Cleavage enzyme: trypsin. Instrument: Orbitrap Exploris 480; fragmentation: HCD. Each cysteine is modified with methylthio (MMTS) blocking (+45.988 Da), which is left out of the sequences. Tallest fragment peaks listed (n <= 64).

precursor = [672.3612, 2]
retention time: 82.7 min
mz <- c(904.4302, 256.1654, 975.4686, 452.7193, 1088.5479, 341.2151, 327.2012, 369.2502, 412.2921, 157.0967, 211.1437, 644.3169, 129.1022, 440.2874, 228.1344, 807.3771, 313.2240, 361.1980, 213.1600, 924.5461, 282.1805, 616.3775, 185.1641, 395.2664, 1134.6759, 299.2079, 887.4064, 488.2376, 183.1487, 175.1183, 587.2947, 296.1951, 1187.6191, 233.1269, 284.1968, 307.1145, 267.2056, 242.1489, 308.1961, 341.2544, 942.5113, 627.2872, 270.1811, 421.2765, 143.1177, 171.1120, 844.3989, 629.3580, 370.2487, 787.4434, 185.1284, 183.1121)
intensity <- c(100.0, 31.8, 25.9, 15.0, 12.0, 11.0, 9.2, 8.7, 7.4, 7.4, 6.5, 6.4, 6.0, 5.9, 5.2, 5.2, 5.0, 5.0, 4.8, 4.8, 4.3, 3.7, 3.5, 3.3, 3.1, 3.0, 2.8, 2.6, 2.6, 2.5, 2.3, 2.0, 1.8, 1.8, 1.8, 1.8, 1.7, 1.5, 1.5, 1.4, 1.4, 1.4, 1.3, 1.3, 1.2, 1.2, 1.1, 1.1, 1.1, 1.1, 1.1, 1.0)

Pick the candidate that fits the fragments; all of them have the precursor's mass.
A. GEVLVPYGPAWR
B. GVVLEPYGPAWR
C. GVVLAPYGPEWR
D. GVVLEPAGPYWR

Option C. The number of matched b and y ions is 2 for A, 9 for B, 15 for C and 9 for D.

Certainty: 99%
Matched peaks: y1+ = 175.12; y2+ = 361.20; y4+ = 587.29; y5+ = 644.32; y6+ = 807.38; y7+ = 904.43; y7++ = 452.72; y8+ = 975.47; y8++ = 488.24; y9+ = 1088.55; y10+ = 1187.62; b2+ = 157.10; b3+ = 256.17; b4+ = 369.25; b5+ = 440.29; y5-NH3+ = 627.29; y7-NH3+ = 887.41; a2+ = 129.10; a4+ = 341.25; a5+ = 412.29; LA internal = 185.13; VL-CO internal = 185.16; VL internal = 213.16; LAP internal = 282.18; VLA internal = 284.20